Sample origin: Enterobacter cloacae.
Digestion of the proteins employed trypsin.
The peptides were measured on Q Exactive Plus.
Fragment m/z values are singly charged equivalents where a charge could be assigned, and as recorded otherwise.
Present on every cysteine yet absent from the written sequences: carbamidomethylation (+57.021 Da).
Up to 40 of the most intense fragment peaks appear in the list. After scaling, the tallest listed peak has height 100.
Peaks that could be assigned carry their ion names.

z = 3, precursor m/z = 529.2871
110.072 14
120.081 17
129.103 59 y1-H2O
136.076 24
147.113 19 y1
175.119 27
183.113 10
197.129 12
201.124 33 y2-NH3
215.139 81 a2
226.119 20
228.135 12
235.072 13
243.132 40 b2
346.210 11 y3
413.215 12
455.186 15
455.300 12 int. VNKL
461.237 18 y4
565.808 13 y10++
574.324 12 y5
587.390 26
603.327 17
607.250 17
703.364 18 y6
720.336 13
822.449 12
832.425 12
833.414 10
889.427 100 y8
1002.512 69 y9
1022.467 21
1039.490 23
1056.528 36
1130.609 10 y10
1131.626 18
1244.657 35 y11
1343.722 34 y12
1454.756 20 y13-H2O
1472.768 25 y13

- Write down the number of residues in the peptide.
  Length: 14 residues.

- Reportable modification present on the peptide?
  No modifications to list.

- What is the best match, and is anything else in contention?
  LEVNKLGEELDQAK [secure]

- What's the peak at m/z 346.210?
  The peak at m/z 346.210 is assigned to y3, which represents the last 3 residues (QAK), charge 1+.

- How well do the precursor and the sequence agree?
  Since the calculated m/z is 529.2859, the error works out to +2.2 ppm.

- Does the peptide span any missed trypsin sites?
  1 left uncut: after K5.